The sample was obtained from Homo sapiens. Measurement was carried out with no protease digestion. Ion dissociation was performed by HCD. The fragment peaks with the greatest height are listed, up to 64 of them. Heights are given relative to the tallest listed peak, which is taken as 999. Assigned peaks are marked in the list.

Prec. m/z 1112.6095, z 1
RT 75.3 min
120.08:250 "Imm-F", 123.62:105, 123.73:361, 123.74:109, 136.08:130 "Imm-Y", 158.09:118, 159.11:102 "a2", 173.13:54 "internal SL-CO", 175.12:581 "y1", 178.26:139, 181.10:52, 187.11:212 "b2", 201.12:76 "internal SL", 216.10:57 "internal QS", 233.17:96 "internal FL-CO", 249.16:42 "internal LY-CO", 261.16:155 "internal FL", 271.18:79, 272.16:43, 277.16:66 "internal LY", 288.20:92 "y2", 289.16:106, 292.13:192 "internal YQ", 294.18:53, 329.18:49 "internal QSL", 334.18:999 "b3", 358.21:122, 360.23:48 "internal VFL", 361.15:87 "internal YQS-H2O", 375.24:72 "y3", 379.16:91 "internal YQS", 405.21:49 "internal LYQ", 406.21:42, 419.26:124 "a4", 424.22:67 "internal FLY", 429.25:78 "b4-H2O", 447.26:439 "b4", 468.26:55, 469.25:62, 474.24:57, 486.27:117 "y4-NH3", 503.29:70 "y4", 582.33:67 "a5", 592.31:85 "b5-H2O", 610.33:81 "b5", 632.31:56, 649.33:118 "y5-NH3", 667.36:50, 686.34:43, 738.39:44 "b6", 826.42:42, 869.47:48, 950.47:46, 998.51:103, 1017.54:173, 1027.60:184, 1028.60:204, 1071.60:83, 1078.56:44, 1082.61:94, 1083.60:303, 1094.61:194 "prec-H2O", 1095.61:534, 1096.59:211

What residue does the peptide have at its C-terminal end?
Arginine, R.

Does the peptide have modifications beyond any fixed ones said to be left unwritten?
None to report.

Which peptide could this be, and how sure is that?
{"SVFLYQSLR": "confident"}

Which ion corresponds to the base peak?
m/z 334.18 represents b3, namely the first 3 residues (SVF), charge 1+.